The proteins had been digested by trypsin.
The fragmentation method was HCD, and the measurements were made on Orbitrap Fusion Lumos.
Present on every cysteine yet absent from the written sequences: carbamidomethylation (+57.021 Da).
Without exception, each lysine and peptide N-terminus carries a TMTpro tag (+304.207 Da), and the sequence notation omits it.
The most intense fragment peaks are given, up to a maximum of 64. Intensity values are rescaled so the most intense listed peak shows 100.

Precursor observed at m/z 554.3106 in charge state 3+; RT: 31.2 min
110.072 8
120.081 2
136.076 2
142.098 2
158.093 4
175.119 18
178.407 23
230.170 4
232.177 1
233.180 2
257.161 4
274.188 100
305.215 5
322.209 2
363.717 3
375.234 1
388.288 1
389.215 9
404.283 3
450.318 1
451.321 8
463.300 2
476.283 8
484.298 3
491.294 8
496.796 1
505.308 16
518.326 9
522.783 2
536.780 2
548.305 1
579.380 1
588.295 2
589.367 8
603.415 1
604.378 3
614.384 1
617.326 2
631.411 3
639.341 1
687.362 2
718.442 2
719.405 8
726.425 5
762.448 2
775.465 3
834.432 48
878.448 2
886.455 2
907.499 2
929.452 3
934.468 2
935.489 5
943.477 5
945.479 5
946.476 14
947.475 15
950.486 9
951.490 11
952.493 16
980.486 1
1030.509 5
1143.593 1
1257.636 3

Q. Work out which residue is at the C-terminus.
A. Arginine, i.e. R.

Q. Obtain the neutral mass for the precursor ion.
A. It is 1659.910 Da, since (m/z − 1.00728) × 3 gives that value.

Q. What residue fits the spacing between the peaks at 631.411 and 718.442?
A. It works out to 87.031, which fits serine (S) (residue mass 87.032).

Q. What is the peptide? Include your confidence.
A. VNLSGCHLTSLR
Confidence in the match: 99%

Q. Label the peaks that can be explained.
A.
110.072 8 immonium H
120.081 2 none
136.076 2 none
142.098 2 none
158.093 4 y1-NH3
175.119 18 y1
178.407 23 none
230.170 4 none
232.177 1 none
233.180 2 none
257.161 4 none
274.188 100 none
305.215 5 whole tag
322.209 2 none
363.717 3 y6^2+
375.234 1 y3
388.288 1 none
389.215 9 none
404.283 3 b1
450.318 1 none
451.321 8 none
463.300 2 none
476.283 8 y4
484.298 3 none
491.294 8 none
496.796 1 none
505.308 16 none
518.326 9 b2
522.783 2 none
536.780 2 b7^2+
548.305 1 prec-H2O^3+
579.380 1 none
588.295 2 none
589.367 8 y5
603.415 1 a3
604.378 3 none
614.384 1 b3-NH3
617.326 2 none
631.411 3 b3
639.341 1 none
687.362 2 b10^2+
718.442 2 b4
719.405 8 none
726.425 5 y6
762.448 2 none
775.465 3 b5
834.432 48 none
878.448 2 none
886.455 2 y7
907.499 2 a6
929.452 3 none
934.468 2 none
935.489 5 b6
943.477 5 y8
945.479 5 none
946.476 14 none
947.475 15 none
950.486 9 none
951.490 11 none
952.493 16 none
980.486 1 none
1030.509 5 y9
1143.593 1 y10
1257.636 3 y11

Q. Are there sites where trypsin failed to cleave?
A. No.